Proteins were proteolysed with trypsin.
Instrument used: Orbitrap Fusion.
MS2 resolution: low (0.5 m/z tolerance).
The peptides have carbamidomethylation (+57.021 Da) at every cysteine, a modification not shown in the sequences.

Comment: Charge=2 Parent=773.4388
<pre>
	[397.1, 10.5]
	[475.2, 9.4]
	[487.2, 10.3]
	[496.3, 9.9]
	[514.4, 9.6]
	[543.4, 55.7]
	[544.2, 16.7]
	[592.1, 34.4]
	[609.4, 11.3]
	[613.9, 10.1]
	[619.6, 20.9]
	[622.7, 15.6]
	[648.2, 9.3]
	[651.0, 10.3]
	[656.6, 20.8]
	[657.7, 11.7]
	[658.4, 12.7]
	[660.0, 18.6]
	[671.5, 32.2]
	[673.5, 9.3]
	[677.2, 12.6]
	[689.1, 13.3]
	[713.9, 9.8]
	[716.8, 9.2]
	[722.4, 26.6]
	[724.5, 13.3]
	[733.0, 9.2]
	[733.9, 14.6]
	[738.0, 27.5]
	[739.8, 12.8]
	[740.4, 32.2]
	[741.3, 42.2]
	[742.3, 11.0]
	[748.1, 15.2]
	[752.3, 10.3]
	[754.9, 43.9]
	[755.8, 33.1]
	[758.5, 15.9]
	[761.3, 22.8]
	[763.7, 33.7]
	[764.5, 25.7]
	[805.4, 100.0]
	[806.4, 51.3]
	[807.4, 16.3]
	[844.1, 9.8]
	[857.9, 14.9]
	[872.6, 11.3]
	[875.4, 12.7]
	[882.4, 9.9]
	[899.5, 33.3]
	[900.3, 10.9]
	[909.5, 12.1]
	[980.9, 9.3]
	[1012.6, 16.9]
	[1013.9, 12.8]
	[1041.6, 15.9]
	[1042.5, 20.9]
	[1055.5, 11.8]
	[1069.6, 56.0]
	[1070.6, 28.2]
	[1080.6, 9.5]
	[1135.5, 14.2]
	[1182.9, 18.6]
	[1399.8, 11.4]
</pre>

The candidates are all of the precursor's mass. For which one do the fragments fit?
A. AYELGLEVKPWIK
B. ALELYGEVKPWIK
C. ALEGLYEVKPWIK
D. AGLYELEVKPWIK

Option A: AYELGLEVKPWIK. Per candidate, the matched b and y ions number 11 for A, 6 for B, 6 for C and 7 for D.

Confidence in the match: 0.99
Peak labels: y(9) (1069.6), y(4) (543.4), y(10)^2+ (592.1), y(7) (899.5), y(5) (671.5), y(9) isotope (1070.6), y(12)^2+ (738.0), p-H2O^2+ (764.5), y(11)^2+ (656.6), y(8) (1012.6), y(4) isotope (544.2), b(8) (875.4), b(12) (1399.8), y(7) isotope (900.3)